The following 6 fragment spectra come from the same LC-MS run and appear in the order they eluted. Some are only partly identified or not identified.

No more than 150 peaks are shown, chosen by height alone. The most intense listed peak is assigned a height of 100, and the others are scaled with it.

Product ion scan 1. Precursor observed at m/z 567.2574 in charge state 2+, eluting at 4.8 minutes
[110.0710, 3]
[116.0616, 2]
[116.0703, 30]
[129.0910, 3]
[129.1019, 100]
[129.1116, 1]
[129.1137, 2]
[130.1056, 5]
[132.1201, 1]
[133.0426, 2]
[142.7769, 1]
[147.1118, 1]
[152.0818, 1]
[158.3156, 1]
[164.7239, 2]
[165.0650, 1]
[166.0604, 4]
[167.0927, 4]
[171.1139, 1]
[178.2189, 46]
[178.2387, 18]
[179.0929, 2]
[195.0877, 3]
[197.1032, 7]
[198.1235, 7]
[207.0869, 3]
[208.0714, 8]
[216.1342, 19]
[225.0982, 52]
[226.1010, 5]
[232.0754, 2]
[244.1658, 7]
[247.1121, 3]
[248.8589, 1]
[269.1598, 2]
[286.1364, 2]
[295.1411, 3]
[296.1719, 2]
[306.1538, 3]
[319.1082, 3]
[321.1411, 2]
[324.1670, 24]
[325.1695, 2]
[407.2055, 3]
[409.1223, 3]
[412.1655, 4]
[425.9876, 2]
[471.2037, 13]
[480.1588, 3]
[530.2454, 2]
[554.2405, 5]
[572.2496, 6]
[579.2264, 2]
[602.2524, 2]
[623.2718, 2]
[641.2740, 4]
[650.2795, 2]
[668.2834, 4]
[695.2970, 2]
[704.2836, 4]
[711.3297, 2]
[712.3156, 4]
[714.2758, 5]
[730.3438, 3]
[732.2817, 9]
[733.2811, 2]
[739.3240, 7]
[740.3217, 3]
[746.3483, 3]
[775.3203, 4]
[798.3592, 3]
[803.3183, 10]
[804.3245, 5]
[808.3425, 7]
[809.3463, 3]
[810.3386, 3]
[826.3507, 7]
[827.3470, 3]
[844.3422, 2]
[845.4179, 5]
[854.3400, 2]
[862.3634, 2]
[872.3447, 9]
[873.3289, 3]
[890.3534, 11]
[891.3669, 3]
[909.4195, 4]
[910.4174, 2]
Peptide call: SHVM[Oxidation]TC[Carbamidomethyl]ASKP (firm, 99%)
Modified residues: oxidation on M4 and carbamidomethylation on C6
Explained intensity: 47%
Protein: WD-40 repeat-containing protein MSI4 (MSI4, O22607)
Peak assignments: 110.0710 -> imm(H), 116.0703 -> y1+, 133.0426 -> imm(C(cam)), 197.1032 -> a2+, 207.0869 -> b2-H2O+, 225.0982 -> b2+, 226.1010 -> b2+ iso1, 244.1658 -> y2+, 296.1719 -> a3+, 306.1538 -> b3-H2O+, 319.1082 -> internal-C[Carbamidomethyl]AS, 324.1670 -> b3+, 325.1695 -> b3+ iso1, 407.2055 -> b4-CH4SO+, 409.1223 -> internal-M[Oxidation]TC[Carbamidomethyl], 471.2037 -> b4+, 480.1588 -> internal-M[Oxidation]TC[Carbamidomethyl]A, 554.2405 -> b5-H2O+, 572.2496 -> b5+, 668.2834 -> b6-CH4SO+, 704.2836 -> a6+, 714.2758 -> b6-H2O+, 732.2817 -> b6+, 733.2811 -> b6+ iso1, 739.3240 -> b7-CH4SO+, 740.3217 -> b7-CH4SO+ iso1, 746.3483 -> y7-CH4SO+, 775.3203 -> a7+, 803.3183 -> b7+, 804.3245 -> b7+ iso1, 826.3507 -> b8-CH4SO+, 827.3470 -> b8-CH4SO+ iso1, 845.4179 -> y8-CH4SO+, 872.3447 -> b8-H2O+, 890.3534 -> b8+, 909.4195 -> y8+, 910.4174 -> y8+ iso1

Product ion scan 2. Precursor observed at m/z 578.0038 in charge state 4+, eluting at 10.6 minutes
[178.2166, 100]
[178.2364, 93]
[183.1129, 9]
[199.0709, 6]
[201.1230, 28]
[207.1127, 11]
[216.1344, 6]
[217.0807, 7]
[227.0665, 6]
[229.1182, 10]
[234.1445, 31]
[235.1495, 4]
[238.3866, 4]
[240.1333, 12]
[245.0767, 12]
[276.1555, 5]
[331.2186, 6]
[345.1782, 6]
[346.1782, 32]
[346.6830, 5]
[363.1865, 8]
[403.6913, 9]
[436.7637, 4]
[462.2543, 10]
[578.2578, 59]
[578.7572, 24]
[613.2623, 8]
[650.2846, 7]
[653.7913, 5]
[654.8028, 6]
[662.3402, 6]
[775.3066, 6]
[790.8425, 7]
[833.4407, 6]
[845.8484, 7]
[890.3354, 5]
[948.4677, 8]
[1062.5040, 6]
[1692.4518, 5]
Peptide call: VEDEKEGSEDENDNEKVESK (good, 90%)
Modified residues: none
Explained intensity: 23%
Peak assignments: 201.1230 -> a2+, 216.1344 -> y2-H2O+, 229.1182 -> b2+, 234.1445 -> y2+, 235.1495 -> y2+ iso1, 345.1782 -> y3-H2O+, 363.1865 -> y3+, 462.2543 -> y4+, 653.7913 -> y11++, 833.4407 -> y7+, 845.8484 -> y15-H2O++, 948.4677 -> y8+, 1062.5040 -> y9+

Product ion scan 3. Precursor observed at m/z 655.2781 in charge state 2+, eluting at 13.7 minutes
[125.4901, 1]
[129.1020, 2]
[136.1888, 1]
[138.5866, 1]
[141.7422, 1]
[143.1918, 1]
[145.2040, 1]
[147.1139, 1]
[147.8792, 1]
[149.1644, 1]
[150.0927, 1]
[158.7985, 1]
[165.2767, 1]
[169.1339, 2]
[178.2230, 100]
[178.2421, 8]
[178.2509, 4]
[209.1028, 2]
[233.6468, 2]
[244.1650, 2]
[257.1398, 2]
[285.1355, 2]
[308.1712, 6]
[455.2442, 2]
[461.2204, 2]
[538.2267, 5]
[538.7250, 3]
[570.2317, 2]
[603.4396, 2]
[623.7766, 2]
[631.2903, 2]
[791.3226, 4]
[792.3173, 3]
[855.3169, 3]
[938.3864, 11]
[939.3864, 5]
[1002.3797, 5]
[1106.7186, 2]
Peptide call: VAHFC[Carbamidomethyl]SM[Oxidation]C[Carbamidomethyl]GPK (good, 90%)
Modified residues: carbamidomethylation on C5, oxidation on M7 and carbamidomethylation on C8
Explained intensity: 27%
Peak assignments: 129.1020 -> y1-H2O+, 147.1139 -> y1+, 244.1650 -> y2+, 308.1712 -> b3+, 455.2442 -> b4+, 461.2204 -> y4+, 538.2267 -> y9-CH4SO++, 538.7250 -> y9-CH4SO++ iso1, 570.2317 -> y9++, 631.2903 -> y6-CH4SO+, 791.3226 -> y7-CH4SO+, 855.3169 -> y7+, 938.3864 -> y8-CH4SO+, 939.3864 -> y8-CH4SO+ iso1, 1002.3797 -> y8+

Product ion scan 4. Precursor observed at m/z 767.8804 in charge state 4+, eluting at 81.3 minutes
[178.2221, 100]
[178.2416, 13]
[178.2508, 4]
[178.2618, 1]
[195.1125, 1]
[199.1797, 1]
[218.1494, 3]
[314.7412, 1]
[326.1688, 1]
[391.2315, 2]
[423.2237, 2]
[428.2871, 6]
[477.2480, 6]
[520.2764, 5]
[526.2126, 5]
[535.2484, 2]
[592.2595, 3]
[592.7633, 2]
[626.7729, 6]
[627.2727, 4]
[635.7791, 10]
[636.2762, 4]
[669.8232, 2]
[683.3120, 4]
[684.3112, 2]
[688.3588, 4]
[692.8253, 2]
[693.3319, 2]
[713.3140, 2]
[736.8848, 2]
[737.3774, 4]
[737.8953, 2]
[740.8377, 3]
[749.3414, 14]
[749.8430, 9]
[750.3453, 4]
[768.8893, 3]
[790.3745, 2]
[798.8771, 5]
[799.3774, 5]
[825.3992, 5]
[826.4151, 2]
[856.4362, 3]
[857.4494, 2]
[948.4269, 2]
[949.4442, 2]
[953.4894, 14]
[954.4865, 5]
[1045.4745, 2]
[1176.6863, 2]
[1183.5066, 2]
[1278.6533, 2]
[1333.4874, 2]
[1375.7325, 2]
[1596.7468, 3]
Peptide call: ARTDHMIQDDSLNVPPPVEPPTDDPIAK (good, 90%)
Modified residues: none
Explained intensity: 49%
Peak assignments: 218.1494 -> y2+, 326.1688 -> internal-PVE, 391.2315 -> internal-VPPP, 423.2237 -> internal-PPVE, 428.2871 -> y4+, 477.2480 -> y9++, 520.2764 -> internal-PPPVE, 526.2126 -> internal-PPTDD, 592.2595 -> b10++, 592.7633 -> b10++ iso1, 626.7729 -> b11-H2O++, 627.2727 -> b11-H2O++ iso1, 635.7791 -> b11++, 636.2762 -> b11++ iso1, 683.3120 -> b12-H2O++, 688.3588 -> y13++, 736.8848 -> y14++, 740.8377 -> b13-NH3++, 749.3414 -> b13++, 749.8430 -> b13++ iso1, 750.3453 -> b13++ iso2, 790.3745 -> b14-NH3++, 798.8771 -> b14++, 799.3774 -> b14++ iso1, 825.3992 -> b7+, 856.4362 -> y8+, 953.4894 -> y9+, 954.4865 -> y9+ iso1, 1183.5066 -> b10+, 1278.6533 -> y12+, 1375.7325 -> y13+, 1596.7468 -> b14+

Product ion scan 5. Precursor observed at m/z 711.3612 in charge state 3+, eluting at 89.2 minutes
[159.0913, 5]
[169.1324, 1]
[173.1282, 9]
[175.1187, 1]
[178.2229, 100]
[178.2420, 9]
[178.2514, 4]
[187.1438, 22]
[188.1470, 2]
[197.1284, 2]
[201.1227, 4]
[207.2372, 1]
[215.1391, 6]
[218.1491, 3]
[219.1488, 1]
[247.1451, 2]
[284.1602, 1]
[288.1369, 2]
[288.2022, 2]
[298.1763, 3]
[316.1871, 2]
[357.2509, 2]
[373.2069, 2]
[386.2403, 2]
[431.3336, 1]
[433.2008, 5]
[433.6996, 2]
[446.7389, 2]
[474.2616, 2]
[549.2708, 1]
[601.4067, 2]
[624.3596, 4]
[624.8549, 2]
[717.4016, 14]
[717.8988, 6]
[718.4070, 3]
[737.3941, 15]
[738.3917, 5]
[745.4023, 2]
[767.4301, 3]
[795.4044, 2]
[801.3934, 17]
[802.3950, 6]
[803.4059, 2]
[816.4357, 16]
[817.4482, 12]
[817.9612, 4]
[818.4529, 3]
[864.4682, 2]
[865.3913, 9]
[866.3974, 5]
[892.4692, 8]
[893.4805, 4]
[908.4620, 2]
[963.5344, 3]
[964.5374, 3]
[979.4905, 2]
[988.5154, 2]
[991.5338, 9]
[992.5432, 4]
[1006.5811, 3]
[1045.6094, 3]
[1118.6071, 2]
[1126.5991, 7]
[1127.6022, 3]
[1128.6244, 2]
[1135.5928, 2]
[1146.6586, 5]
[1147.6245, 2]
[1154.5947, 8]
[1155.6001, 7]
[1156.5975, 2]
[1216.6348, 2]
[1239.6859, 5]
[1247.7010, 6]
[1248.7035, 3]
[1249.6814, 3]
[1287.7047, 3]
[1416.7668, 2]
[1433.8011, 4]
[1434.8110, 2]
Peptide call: TYRQPVFVYIPM[Oxidation]M[Oxidation]GELR (firm, 99%)
Modified residues: oxidation on M12 and oxidation on M13
Explained intensity: 30%
Peak assignments: 175.1187 -> y1+, 288.2022 -> y2+, 373.2069 -> b6++, 433.2008 -> y7++, 433.6996 -> y7++ iso1, 446.7389 -> b7++, 474.2616 -> y4+, 549.2708 -> b4+, 717.4016 -> a6+, 718.4070 -> a6+ iso1, 745.4023 -> b6+, 801.3934 -> y7-CH4SO+, 802.3950 -> y7-CH4SO+ iso1, 864.4682 -> a7+, 865.3913 -> y7+, 866.3974 -> y7+ iso1, 892.4692 -> b7+, 893.4805 -> b7+ iso1, 979.4905 -> b16++, 991.5338 -> b8+, 992.5432 -> b8+ iso1, 1126.5991 -> a9+, 1127.6022 -> a9+ iso1, 1154.5947 -> b9+, 1155.6001 -> b9+ iso1, 1156.5975 -> b9+ iso2, 1249.6814 -> b10-H2O+

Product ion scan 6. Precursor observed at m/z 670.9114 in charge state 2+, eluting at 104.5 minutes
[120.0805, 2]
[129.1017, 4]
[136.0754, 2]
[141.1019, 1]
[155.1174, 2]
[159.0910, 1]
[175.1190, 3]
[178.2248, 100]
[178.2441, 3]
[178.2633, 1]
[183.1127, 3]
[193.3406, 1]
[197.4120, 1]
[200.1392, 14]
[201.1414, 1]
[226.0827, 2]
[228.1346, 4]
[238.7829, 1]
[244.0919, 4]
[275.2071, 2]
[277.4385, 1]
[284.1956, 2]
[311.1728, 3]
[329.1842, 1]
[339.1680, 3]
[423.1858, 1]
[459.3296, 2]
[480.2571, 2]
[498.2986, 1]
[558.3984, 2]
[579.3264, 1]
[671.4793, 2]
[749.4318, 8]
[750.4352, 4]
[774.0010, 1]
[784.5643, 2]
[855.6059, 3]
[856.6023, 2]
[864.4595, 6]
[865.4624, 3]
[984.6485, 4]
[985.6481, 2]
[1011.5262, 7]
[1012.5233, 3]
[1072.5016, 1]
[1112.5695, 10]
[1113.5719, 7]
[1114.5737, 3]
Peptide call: KAQGILQWIKR (tentative, 55%)
Peak assignments: 159.0910 -> imm(W), 175.1190 -> y1+, 183.1127 -> b2-NH3+, 200.1392 -> b2+, 201.1414 -> b2+ iso1, 311.1728 -> b3-NH3+, 498.2986 -> b5+

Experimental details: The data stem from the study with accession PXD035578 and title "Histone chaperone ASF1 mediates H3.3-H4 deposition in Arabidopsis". The sample was obtained from Arabidopsis thaliana. The study asks whether the Arabidopsis histone chaperone ASF1 works with the HIRA (H3.3) or CAF-1 (H3.1) deposition pathway. Immunoprecipitation-mass spectrometry of tagged ASF1A and ASF1B from inflorescences identified interacting proteins, alongside genetic, chromatin and transcriptomic analyses of asf1 mutants. Co-immunoprecipitation of epitope-tagged ASF1 from young inflorescences; urea digestion with Lys-C and trypsin; C18 desalting; 140 min nano-LC gradient on an in-house ReproSil C18 column; Orbitrap Fusion/Lumos MS/MS. The sample: strain: Col-0; method: IP-MS, 140 min gradient, Orbitrap. The proteins underwent trypsin digestion. Fragmented using HCD.